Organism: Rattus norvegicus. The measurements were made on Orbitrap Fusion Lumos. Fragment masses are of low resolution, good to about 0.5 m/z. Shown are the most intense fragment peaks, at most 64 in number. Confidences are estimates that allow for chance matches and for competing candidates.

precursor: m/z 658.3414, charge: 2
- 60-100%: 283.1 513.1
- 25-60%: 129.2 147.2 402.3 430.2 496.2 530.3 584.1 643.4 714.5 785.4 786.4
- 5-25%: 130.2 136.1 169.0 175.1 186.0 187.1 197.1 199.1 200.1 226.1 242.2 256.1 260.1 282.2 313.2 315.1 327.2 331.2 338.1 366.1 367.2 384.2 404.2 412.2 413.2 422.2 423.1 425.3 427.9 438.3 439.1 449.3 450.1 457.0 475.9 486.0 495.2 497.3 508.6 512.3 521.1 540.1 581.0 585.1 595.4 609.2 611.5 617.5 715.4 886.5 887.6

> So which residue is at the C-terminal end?
Lysine, i.e. K.

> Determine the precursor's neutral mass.
Applying (m/z − 1.00728) × 2 yields 1314.668 Da.

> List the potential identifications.
(-17.03)-QGNM(+15.99)TAALQAALK 0.99

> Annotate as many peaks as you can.
y1+ = 147.2, y2+ = 260.1, y3+ = 331.2, y4+ = 402.3, y5+ = 530.3, y6+ = 643.4, y7+ = 714.5, y8+ = 785.4, y9+ = 886.5, b2+ = 169.0, b3+ = 283.1, b4+ = 430.2, b8+ = 786.4, y1-H2O+ = 129.2, y2-H2O+ = 242.2, y3-H2O+ = 313.2, y5-H2O+ = 512.3, b4-H2O+ = 412.2, b5-H2O+ = 513.1, b6-H2O+ = 584.1, b6-H2O+ isotope = 585.1, y7+ isotope = 715.4, y9+ isotope = 887.6

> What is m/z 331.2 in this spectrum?
Peak at m/z 331.2, assigned y3+: the last 3 residues (ALK), charge 1+.

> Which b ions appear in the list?
b2, b3, b4 and b8.

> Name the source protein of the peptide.
Actin-related protein 2/3 complex subunit 5 (Arpc5, Q4KLF8), residues 48 to 60.

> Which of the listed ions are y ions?
y1, y2, y3, y4, y5, y6, y7, y8 and y9.